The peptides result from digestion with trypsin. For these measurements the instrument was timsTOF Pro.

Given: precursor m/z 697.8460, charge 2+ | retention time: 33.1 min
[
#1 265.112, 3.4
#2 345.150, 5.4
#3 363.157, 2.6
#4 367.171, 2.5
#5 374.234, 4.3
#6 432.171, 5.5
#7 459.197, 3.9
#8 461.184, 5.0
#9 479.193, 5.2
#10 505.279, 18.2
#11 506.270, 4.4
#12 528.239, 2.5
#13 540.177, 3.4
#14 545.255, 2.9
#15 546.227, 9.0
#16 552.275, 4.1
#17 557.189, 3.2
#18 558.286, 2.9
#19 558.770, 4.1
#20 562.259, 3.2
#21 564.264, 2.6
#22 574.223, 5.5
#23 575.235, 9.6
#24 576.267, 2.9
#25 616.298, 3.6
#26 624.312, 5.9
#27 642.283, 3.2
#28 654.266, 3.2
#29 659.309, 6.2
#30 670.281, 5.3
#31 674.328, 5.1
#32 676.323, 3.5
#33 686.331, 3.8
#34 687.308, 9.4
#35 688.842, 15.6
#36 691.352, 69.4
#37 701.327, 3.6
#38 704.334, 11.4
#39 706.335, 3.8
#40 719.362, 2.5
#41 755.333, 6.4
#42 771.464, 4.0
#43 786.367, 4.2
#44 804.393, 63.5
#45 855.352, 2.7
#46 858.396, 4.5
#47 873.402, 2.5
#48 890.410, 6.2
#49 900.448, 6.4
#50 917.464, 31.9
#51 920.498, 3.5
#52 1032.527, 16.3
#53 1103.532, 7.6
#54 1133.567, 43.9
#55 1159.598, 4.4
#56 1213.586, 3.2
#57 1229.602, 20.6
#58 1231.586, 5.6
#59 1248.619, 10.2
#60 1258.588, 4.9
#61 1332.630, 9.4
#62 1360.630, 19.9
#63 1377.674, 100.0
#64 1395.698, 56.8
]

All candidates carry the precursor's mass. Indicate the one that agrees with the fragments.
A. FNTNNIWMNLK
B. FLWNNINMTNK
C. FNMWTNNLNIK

A, namely FNTNNIWMNLK.

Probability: 99%
Peak identities:
  345.15 b3-H2O
  374.23 y3
  432.17 int WMN
  459.20 b4-H2O
  505.28 y4
  545.26 int NIWM
  558.29 y9-H2O^2+
  558.77 y9-NH3^2+
  574.22 b5-NH3
  624.31 y10^2+
  674.33 y5-NH3
  686.33 b6-H2O
  687.31 b6-NH3
  688.84 precursor-H2O^2+
  691.35 y5
  704.33 b6
  890.41 b7
  1032.53 y8
  1133.57 y9
  1229.60 y10-H2O